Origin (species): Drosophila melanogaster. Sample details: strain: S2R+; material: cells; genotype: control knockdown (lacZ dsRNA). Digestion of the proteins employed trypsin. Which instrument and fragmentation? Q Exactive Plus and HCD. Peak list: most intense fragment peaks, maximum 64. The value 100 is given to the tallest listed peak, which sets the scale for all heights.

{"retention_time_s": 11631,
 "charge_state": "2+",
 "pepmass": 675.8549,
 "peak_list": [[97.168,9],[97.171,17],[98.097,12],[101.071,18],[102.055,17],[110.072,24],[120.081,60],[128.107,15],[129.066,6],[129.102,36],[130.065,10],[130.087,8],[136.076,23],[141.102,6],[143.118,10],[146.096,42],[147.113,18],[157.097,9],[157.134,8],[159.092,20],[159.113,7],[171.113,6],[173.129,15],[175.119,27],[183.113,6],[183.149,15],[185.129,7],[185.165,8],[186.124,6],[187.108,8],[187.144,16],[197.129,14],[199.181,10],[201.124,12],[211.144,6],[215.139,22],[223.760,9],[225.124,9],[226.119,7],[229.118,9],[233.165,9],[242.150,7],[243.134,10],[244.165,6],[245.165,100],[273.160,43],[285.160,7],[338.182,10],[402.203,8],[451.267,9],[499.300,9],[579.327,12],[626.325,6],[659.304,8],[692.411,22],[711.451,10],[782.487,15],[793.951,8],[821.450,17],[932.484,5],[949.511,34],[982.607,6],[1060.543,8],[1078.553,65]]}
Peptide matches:
- [Delta:H(2)C(2)]-VFEQELQLYR, 50%
Observed mass: 1349.695 Da
Peak labels: [(175.119, "y(1)"), (338.182, "y(2)"), (451.267, "y(3)"), (579.327, "y(4)"), (692.411, "y(5)"), (821.450, "y(6)"), (949.511, "y(7)"), (1078.553, "y(8)"), (273.160, "b(2)"), (402.203, "b(3)"), (659.304, "b(5)"), (932.484, "y(7)-NH3"), (1060.543, "y(8)-H2O"), (98.097, "a(1)"), (245.165, "a(2)"), (215.139, "internal EL-CO"), (225.124, "internal EL-H2O"), (242.150, "internal LQ"), (243.134, "internal EL"), (101.071, "Q immonium"), (102.055, "E immonium"), (120.081, "F immonium"), (136.076, "Y immonium")]